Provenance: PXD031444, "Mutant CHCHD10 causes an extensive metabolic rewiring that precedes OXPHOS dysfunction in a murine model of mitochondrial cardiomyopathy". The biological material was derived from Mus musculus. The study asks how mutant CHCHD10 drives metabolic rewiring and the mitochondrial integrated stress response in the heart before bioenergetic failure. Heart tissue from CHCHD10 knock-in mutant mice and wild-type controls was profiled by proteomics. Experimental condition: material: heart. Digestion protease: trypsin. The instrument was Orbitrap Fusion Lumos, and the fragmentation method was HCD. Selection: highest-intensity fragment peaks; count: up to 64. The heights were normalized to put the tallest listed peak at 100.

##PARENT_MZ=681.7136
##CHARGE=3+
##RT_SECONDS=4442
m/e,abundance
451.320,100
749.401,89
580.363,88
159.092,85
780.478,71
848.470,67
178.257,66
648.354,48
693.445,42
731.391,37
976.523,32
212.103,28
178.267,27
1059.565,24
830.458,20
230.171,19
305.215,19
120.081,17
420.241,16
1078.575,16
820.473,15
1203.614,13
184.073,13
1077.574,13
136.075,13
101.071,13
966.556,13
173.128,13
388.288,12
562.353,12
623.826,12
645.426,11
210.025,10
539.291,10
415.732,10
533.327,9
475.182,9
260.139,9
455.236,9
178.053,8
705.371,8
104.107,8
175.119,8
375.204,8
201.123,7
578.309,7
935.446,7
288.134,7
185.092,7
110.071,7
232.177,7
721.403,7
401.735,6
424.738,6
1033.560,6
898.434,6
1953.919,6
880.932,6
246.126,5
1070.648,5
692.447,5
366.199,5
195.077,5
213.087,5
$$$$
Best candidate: (+304.21)-DLDTVQTWSLEK(+304.21)
Certainty: 99%
Theoretical neutral mass: 2042.1181 Da | Precursor mass error: +0.4 ppm | Matched intensity: 67% | Bond coverage: 11 of 11 | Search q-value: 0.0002 | Species: Mus musculus | Neutral mass: 2042.119 Da | Stretches of unproven order: none
Interpreted peaks:
101.071,imm Q
159.092,imm W
173.128,int. TV-CO
201.123,int. TV
260.139,int. TW-CO
288.134,int. TW
305.215,whole tag
420.241,b1
451.320,y1
533.327,b2
562.353,y2-H2O
580.363,y2
648.354,b3
693.445,y3
721.403,a4
731.391,b4-H2O
749.401,b4
780.478,y4
820.473,a5
830.458,b5-H2O
848.470,b5
966.556,y5
976.523,b6
1059.565,b7-H2O
1077.574,b7
1078.575,b7 iso1